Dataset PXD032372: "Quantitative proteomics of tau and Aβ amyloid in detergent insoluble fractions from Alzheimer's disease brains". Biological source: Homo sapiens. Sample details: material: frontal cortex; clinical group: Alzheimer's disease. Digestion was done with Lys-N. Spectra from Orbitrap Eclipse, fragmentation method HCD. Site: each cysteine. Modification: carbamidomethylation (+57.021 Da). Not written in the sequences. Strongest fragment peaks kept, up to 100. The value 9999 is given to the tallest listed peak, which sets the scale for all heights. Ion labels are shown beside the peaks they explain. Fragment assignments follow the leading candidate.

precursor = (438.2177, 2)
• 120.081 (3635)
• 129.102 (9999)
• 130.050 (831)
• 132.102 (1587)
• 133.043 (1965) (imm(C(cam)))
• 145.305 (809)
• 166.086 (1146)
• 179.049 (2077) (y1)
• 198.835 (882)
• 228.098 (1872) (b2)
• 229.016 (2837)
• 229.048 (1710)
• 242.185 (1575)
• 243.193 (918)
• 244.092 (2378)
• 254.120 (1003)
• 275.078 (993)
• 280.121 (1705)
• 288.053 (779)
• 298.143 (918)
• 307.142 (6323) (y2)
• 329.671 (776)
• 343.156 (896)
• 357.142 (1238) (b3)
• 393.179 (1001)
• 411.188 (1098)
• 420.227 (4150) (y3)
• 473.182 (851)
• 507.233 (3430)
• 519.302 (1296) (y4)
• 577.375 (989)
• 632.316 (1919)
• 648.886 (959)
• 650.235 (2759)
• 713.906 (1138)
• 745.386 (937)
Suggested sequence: (+42.01)-ANEVIKC (prob. 99%)
Mods: acetylation on the N-terminus
Calculated monoisotopic mass: 874.4219 Da
Error: -1.1 ppm
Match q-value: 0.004
From protein: Alcohol dehydrogenase class-3 (ADH5, P11766)
Precursor neutral mass: 874.421 Da